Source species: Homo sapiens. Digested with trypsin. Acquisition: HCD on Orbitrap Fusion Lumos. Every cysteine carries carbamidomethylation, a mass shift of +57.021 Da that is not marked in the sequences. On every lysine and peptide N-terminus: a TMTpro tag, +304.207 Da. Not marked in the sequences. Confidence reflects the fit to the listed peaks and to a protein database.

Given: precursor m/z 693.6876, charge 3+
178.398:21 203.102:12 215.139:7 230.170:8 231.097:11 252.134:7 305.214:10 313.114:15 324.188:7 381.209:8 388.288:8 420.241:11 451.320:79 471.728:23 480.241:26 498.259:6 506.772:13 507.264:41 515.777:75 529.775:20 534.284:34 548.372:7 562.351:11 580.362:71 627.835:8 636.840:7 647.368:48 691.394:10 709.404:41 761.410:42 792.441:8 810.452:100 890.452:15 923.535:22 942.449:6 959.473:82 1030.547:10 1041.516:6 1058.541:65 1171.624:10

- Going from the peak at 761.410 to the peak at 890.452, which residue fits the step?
  The two peaks differ by 129.042; this matches glutamate (E), residue mass 129.043.

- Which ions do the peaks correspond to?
  451.320 -> y1 +K; 580.362 -> y2 +E; 709.404 -> y3 +E; 810.452 -> y4 +T; 923.535 -> y5 +I; 420.241 -> b1 +D; 534.284 -> b2 +N; 647.368 -> b3 +L; 761.410 -> b4 +N; 890.452 -> b5 +E; 562.351 -> y2-H2O; 691.394 -> y3-H2O; 792.441 -> y4-H2O; 959.473 -> b6-H3PO4; 1058.541 -> b7-H3PO4; 1171.624 -> b8-H3PO4; 203.102 -> internal TE-CO; 215.139 -> internal IT; 231.097 -> internal TE; 305.214 -> whole tag

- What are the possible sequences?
  1) DNLNES[+79.9663]VITEEK, probability 99%

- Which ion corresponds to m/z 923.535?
  m/z: 923.535 | Ion: y5 | Description: the last 5 residues (ITEEK), charge 1+

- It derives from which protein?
  Protein kintoun (DNAAF2, Q9NVR5), residues 768 to 779.

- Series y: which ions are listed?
  y1, y2, y3, y4 and y5.